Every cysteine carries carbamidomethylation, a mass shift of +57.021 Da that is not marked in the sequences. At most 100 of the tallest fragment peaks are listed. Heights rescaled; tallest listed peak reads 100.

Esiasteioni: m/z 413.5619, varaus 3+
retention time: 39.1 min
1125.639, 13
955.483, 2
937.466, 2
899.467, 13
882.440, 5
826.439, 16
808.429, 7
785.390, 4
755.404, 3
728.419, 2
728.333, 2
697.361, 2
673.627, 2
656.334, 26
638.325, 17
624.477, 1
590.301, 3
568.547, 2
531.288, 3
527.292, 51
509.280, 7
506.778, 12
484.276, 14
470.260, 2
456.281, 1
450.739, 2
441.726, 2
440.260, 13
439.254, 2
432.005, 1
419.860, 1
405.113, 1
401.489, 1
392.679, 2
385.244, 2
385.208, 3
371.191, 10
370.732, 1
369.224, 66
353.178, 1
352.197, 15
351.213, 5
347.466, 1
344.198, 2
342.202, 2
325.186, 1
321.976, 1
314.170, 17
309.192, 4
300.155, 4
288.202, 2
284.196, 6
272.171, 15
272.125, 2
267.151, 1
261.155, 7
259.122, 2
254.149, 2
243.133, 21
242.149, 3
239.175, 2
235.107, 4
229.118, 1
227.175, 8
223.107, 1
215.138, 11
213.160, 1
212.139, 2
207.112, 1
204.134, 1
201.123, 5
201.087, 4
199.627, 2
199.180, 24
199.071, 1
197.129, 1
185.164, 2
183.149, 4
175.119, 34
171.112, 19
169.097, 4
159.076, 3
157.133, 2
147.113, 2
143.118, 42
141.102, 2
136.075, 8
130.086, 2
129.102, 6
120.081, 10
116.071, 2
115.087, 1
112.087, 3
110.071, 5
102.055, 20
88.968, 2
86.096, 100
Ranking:
- AVIEAVESAPPR, probability 0.99
Modified residues: none
Elemental formula: C54H91N15O18
Calculated monoisotopic mass: 1237.6667 Da
Precursor error: -2.2 ppm
Bonds covered: 10 of 11
Neutral mass: 1237.664 Da
Order taken from the database: A1-V2
Fragment matches:
86.096,imm. L/I
369.224,y3
527.292,y5
143.118,a2
175.119,y1
656.334,y6
243.133,int. IE
102.055,imm. E
171.112,b2
314.170,int. IEA
638.325,y6-H2O
826.439,y8
272.171,y2
352.197,y3-NH3
484.276,b5
440.260,y4
215.138,int. IE-CO
509.280,y5-H2O
808.429,y8-H2O
284.196,b3
351.213,y3-H2O
201.123,int. VE-CO
300.155,int. EAV
201.087,int. EA
169.097,int. AP
755.404,y7
159.076,int. SA
112.087,imm. R-NH3
955.483,y9
937.466,y9-H2O
141.102,int. AP-CO
185.164,int. VI-CO
342.202,int. VIE
456.281,a5
229.118,int. VE
213.160,int. VI
353.178,int. SAPP

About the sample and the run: Species of origin: Schistosoma mansoni. Experimental condition: material: esophageal fragment of adult worm; time: adult, 45 days after mouse infection. The protein sample was treated with trypsin for digestion. Instrument | Q Exactive HF.